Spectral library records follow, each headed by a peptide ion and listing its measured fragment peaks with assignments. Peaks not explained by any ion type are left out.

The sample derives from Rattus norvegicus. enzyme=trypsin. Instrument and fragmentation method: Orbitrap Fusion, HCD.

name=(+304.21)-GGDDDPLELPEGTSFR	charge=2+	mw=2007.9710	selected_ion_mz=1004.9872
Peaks
158.092=6 y_1-NH3;
175.119=51 y_1;
305.214=11 tag ion;
340.186=6 internal-PLE;
362.235=6 b_1;
534.283=12 b_3;
567.288=30 y_5;
649.311=16 b_4;
764.337=52 b_5;
776.354=15 y_7-NH3;
793.383=24 y_7;
906.466=26 y_8;
1103.516=15 b_8;
1216.601=6 b_9;
1245.646=100 y_11;
1360.673=13 y_12;
1475.698=7 y_13
Match confidence: 99%

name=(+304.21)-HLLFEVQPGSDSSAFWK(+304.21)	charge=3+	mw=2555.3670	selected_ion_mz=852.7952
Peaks
120.081=26 Imm-F;
155.081=10 internal-PG;
159.091=13 Imm-W;
203.066=5 internal-SD;
221.640=10 b_1^2;
242.113=12 internal-PGS;
249.123=6 internal-FE-CO;
261.159=6 internal-LF;
277.118=16 internal-FE;
278.182=53 b_2^2;
305.214=25 tag ion;
334.724=78 b_3^2;
357.140=35 internal-PGSD;
408.258=35 b_4^2;
414.278=20 a_1;
442.273=92 b_1;
444.172=10 internal-PGSDS;
451.319=100 y_1;
472.779=92 b_5^2;
522.314=9 b_6^2;
527.362=6 a_2;
555.357=86 b_2;
586.343=9 b_7^2;
637.398=67 y_2;
640.445=9 a_3;
668.441=65 b_3;
784.466=39 y_3;
787.515=6 a_4;
815.508=23 b_4;
855.504=15 y_4;
942.535=12 y_5;
944.551=45 b_5;
1015.624=7 a_6;
1029.568=7 y_6;
1043.620=23 b_6;
1171.679=22 b_7;
1385.701=14 y_10
Match confidence: 99%